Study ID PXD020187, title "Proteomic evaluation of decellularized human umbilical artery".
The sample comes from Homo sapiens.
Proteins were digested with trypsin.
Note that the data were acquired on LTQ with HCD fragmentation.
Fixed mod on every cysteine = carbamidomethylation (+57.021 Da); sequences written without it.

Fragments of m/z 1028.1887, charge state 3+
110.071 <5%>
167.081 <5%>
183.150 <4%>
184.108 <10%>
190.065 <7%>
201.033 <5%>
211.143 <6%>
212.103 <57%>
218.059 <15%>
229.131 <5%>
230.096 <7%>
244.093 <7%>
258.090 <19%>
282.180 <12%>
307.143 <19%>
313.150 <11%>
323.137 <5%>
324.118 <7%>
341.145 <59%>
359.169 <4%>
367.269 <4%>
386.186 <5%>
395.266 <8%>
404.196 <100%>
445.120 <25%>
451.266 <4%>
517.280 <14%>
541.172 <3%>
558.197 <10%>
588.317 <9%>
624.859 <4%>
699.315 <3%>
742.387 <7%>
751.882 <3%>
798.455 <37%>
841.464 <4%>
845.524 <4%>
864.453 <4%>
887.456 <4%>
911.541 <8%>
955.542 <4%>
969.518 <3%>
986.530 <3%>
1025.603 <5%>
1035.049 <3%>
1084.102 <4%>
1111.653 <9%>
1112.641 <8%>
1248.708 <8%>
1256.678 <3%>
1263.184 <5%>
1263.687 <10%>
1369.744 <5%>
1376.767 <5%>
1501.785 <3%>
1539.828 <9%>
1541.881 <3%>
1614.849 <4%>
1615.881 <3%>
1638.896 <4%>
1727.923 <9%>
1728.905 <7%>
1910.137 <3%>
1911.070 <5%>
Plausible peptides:
* GCPNEPNFGSLSALVYQHSIIPLALPCK (0.99)
PTMs: only the fixed ones
Molecular formula: C138H216N36O40S2
Precursor error: +0.9 ppm
Intensity explained: 75%
Bond coverage: 14 of 27
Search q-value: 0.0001
Source protein: Tensin-1 (TNS1, Q9HBL0)
Position in protein: 1644-1671
Protein's organism: Homo sapiens
Precursor neutral mass: 3081.544 Da
Order not fixed by the main ion series: G1-C2, P3-E5, P6-F8, G9-L14, S19-I20, P22-L23, C27-K28
Fragment assignments: 110.071 [imm H]; 183.150 [internal IP-CO]; 184.108 [internal PN-CO]; 190.065 [a2]; 211.143 [internal IP]; 212.103 [internal PN]; 218.059 [b2]; 230.096 [internal CP-CO]; 244.093 [internal NE]; 258.090 [internal CP]; 282.180 [internal PLA]; 307.143 [y2]; 323.137 [internal PNE-H2O]; 341.145 [internal PNE]; 359.169 [internal PNF]; 386.186 [y3-H2O]; 395.266 [internal IPLA]; 404.196 [y3]; 451.266 [internal HSII]; 517.280 [y4]; 541.172 [b5-NH3]; 558.197 [b5]; 588.317 [y5]; 624.859 [y11++]; 798.455 [y7]; 911.541 [y8]; 1084.102 [y20++]; 1111.653 [y10]; 1248.708 [y11]; 1263.184 [y23++]; 1263.687 [y23++ 13C]; 1376.767 [y12]; 1539.828 [y13]; 1638.896 [y14]